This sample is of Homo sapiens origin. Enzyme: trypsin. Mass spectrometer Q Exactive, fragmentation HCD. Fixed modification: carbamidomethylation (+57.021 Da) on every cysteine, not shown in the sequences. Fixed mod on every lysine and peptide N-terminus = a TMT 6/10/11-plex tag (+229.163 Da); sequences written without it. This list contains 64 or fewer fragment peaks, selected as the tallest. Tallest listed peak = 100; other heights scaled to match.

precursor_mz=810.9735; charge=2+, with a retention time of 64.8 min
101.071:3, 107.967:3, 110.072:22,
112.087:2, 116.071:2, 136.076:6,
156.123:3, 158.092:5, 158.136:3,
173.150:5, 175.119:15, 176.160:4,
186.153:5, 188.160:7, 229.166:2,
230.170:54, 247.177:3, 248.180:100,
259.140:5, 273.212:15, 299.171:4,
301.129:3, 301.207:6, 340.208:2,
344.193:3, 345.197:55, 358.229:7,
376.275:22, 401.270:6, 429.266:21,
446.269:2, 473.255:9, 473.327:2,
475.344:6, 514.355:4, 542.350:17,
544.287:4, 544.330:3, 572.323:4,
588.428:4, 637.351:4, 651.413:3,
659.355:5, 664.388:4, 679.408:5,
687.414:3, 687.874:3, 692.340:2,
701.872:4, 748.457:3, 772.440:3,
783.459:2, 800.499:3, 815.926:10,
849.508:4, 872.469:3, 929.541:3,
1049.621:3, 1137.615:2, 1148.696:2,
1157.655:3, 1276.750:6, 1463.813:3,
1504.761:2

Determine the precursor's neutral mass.
The value is 1619.932 Da, the product of (m/z − 1.00728) and 2.

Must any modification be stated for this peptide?
Yes. Reportable: deamidation on N1.

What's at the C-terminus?
Lysine [K].

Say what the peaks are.
376.28,y1
475.34,y2
588.43,y3
748.46,y4
849.51,y5
1049.62,y7
1148.70,y8
1276.75,y9
345.20,b1
473.26,b2
572.32,b3
659.36,b4
772.44,b5
544.33,a3
101.07,imm(Q)
230.17,whole tag

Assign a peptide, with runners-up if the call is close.
N(+0.98)QVSLTCLVK
ID confidence: 99%

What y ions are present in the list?
y1, y2, y3, y4, y5, y7, y8 and y9.